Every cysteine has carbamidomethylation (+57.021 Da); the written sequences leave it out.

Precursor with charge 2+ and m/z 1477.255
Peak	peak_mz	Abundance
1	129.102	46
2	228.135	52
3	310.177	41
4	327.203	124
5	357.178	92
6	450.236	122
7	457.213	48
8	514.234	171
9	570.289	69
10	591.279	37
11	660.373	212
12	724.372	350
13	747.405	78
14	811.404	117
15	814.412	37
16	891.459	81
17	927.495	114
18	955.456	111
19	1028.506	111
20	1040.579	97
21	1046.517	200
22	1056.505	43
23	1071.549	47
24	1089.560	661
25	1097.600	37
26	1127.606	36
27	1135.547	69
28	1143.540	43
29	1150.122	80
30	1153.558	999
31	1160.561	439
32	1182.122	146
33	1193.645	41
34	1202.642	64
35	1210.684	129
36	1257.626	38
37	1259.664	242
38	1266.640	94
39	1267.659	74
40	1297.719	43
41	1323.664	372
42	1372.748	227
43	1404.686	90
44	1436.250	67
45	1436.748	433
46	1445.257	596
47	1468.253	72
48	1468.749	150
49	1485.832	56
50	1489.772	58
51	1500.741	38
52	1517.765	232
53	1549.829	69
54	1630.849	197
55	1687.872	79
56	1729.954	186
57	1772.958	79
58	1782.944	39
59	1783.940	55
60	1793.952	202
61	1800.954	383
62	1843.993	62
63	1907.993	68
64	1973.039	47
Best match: INEFSPTKENPFILGLPTGSSPIGM(ox)YK
Estimated confidence: near certain, 99%
Alternatives: none found
Mods: oxidation on M25
Chemical formula: C135H209N31O41S
Monoisotopic mass: 2952.4943 Da
Share of listed intensity explained: 92%
Precursor neutral mass: 2952.495 Da
Peak annotations:
- 310.177: y2
- 457.213: y3
- 514.234: y4
- 724.372: y6
- 811.404: y7
- 955.456: y9
- 1056.505: y10
- 1153.558: y11
- 1266.640: y12
- 1323.664: y13
- 1436.748: y14
- 1549.829: y15
- 1793.952: y17
- 1907.993: y18
- 1182.122: y22^2
- 228.135: b2
- 357.178: b3
- 591.279: b5
- 1046.517: b9
- 1160.561: b10
- 1404.686: b12
- 1517.765: b13
- 1630.849: b14
- 1687.872: b15
- 1800.954: b16
- 129.102: y1-H2O
- 450.236: y4-CH4SO
- 660.373: y6-CH4SO
- 747.405: y7-CH4SO
- 891.459: y9-CH4SO
- 1089.560: y11-CH4SO
- 1135.547: y11-H2O
- 1202.642: y12-CH4SO
- 1259.664: y13-CH4SO
- 1372.748: y14-CH4SO
- 1485.832: y15-CH4SO
- 1729.954: y17-CH4SO
- 1843.993: y18-CH4SO
- 1973.039: y19-CH4SO
- 1150.122: y22-CH4SO^2
- 1143.540: b10-NH3
- 1500.741: b13-NH3
- 1782.944: b16-H2O
- 1783.940: b16-NH3
- 1489.772: a13
- 1772.958: a16
- 1445.257: p-CH4SO^2
- 1468.253: p-H2O^2
- 1468.749: p-NH3^2
- 327.203: internal PTK
- 570.289: internal PTKEN
- 1267.659: y12 iso1

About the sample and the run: Sample from Borreliella burgdorferi.